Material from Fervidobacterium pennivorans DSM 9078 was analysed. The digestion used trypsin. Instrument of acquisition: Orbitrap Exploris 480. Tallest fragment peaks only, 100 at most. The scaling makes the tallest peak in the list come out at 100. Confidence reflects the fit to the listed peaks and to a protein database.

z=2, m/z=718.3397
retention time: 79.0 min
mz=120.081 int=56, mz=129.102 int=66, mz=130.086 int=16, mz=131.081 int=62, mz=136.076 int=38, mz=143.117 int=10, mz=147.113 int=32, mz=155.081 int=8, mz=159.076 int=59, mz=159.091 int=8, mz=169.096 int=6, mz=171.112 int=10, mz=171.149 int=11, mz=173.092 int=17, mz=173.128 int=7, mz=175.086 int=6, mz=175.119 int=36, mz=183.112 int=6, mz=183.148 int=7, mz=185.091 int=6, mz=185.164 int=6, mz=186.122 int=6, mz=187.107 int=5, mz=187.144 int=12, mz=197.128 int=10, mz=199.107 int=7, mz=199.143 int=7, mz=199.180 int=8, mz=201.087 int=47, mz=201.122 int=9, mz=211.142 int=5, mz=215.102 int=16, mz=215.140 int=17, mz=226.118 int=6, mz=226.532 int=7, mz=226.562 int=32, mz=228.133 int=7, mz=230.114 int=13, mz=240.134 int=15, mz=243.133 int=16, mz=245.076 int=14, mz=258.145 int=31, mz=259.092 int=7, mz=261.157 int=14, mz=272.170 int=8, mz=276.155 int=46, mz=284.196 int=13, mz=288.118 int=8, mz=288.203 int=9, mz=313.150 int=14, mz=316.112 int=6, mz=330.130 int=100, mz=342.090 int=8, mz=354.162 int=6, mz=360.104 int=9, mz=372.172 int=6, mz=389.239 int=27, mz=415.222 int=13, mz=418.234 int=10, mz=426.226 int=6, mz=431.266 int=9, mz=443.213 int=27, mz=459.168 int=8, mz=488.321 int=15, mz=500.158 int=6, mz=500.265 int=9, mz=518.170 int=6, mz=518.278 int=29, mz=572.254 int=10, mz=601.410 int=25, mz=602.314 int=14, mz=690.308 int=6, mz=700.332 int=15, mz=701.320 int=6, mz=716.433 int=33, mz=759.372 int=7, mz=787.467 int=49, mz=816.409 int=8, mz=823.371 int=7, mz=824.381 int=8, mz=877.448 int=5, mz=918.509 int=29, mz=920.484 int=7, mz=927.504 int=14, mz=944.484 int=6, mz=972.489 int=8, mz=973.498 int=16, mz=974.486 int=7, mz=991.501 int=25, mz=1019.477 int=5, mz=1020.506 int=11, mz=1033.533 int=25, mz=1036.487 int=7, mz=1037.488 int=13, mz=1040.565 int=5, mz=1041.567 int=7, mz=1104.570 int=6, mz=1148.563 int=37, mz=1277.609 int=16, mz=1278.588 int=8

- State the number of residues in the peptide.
  A total of 13 residues.

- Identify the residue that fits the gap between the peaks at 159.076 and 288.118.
  Measured gap 129.042 versus residue mass 129.043: a match to glutamate (E).

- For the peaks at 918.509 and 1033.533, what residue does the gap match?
  The interval measures 115.024 and matches aspartate (D), residue mass 115.027.

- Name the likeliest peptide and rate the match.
  SAEDDMADLSILR
Reliability: 0.99
Runners-up: none found

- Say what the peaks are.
  131.08 a2; 159.08 b2; 175.12 y1; 288.12 b3; 288.20 y2; 316.11 internal-AED; 360.10 internal-EDD; 488.32 y4; 500.16 b5-H2O; 518.17 b5; 601.41 y5; 716.43 y6; 787.47 y7; 918.51 y8; 1033.53 y9; 1148.56 y10; 1277.61 y11